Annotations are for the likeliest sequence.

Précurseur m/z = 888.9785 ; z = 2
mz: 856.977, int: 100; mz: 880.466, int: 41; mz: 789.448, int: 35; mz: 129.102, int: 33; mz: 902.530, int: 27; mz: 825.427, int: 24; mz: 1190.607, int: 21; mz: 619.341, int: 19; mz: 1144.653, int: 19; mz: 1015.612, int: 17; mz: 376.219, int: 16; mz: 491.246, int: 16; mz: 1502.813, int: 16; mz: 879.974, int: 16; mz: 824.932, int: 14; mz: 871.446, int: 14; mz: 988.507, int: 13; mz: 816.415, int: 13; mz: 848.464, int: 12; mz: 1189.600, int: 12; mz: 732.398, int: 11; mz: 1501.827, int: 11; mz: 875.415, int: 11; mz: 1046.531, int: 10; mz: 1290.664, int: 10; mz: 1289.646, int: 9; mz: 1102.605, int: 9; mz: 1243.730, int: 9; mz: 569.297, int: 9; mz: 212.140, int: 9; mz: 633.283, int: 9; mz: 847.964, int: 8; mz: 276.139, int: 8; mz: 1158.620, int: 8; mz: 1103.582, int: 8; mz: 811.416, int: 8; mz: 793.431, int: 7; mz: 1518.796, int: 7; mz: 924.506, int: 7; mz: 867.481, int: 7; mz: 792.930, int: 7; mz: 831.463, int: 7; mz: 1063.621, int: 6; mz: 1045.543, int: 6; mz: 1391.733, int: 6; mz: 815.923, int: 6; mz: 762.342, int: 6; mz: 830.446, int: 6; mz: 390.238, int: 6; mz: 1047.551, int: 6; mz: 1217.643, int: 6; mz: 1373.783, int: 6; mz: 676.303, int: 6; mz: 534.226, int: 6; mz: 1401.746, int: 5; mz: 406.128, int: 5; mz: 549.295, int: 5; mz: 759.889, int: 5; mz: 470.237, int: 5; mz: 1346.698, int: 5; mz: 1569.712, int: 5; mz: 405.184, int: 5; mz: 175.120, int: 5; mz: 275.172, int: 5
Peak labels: 275.17 [y2 +QK], 376.22 [y3 +T], 491.25 [y4 +D], 619.34 [y5 +K], 789.45 [y7 +GI], 902.53 [y8 +I], 1015.61 [y9 +I], 1144.65 [y10 +E], 1243.73 [y11 +V], 1501.83 [y13 +EE], 824.93 [y14^2 +M[Oxidation]], 276.14 [b2 +KM[Oxidation]], 405.18 [b3 +E], 534.23 [b4 +E], 633.28 [b5 +V], 762.34 [b6 +E], 875.42 [b7 +I], 988.51 [b8 +I], 1045.54 [b9 +G], 1158.62 [b10 +I], 1401.75 [b12 +KD], 815.92 [b14^2 +TQ], 129.10 [y1-H2O], 792.93 [y14-CH4SO^2], 816.42 [y14-NH3^2], 212.14 [b2-CH4SO], 569.30 [b5-CH4SO], 924.51 [b8-CH4SO], 856.98 [p-CH4SO^2], 879.97 [p-H2O^2], 880.47 [p-NH3^2], 406.13 [internal-M[Oxidation]EE], 793.43 [y14-CH4SO^2 13C], 825.43 [y14^2 13C]
Candidate: KM[Oxidation]EEVEIIGIKDTQK
Assignment confidence: 0.99
Not ruled out: none found
Precursor error: +4.8 ppm
Bond coverage: 14 of 14
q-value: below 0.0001
Protein's organism: Akkermansia muciniphila
Measured neutral mass: 1775.942 Da
Probably co-isolated: KMTAEDSALVNEVKDK (2+), giving 390.24 [y3], 676.30 [b6], 831.46 [y7], 1217.64 [y11]

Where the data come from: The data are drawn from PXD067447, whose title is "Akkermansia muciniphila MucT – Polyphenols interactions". Source organism: Akkermansia muciniphila ATCC BAA-835. Experimental condition: strain: MucT (ATCC BAA-835); material: cells; medium: basal medium; treatment: vehicle control; time: 12 h. The protease here was trypsin. Recorded with HCD fragmentation (instrument: Orbitrap Exploris 480).